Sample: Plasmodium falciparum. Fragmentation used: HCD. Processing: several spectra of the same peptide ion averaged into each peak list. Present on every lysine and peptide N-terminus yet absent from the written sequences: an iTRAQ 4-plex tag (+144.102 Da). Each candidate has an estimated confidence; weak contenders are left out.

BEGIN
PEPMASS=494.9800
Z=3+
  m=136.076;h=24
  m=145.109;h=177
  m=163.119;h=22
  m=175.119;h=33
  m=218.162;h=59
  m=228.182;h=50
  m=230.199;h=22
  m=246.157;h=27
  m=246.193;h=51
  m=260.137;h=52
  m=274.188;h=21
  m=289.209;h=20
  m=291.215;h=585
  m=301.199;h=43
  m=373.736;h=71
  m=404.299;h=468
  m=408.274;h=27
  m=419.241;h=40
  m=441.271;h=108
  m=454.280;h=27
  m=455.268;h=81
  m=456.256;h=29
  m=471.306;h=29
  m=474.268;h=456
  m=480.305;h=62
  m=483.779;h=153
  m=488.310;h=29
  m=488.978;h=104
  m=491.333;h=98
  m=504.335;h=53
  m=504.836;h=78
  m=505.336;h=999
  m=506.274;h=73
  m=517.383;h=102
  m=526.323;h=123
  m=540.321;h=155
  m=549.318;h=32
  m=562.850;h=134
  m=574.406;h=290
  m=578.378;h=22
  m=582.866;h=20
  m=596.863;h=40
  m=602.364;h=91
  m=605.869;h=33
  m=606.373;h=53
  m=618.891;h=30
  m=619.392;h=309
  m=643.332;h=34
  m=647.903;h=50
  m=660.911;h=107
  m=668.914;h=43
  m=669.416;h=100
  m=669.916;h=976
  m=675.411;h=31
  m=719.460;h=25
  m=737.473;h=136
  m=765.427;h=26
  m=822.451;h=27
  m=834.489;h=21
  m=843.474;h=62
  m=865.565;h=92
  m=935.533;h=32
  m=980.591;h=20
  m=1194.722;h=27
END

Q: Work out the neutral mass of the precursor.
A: M = (m/z − 1.00728) × 3 = 1481.918 Da.

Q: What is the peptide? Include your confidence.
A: TLDKYGLIK
Reliability: 99%

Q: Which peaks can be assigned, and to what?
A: 291.215 is y(1); 404.299 is y(2); 517.383 is y(3); 574.406 is y(4); 737.473 is y(5); 505.336 is y(6)(2+); 562.850 is y(7)(2+); 619.392 is y(8)(2+); 246.157 is b(1); 474.268 is b(3); 373.736 is b(4)(2+); 455.268 is b(5)(2+); 483.779 is b(6)(2+); 540.321 is b(7)(2+); 596.863 is b(8)(2+); 274.188 is y(1)-NH3; 456.256 is b(3)-H2O; 218.162 is a(1); 488.978 is precursor-H2O(3+); 606.373 is internal-KYGL; 136.076 is imm Y; 145.109 is tag ion

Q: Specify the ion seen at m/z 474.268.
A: m/z 474.268 represents b(3), namely the first 3 residues (TLD), charge 1+.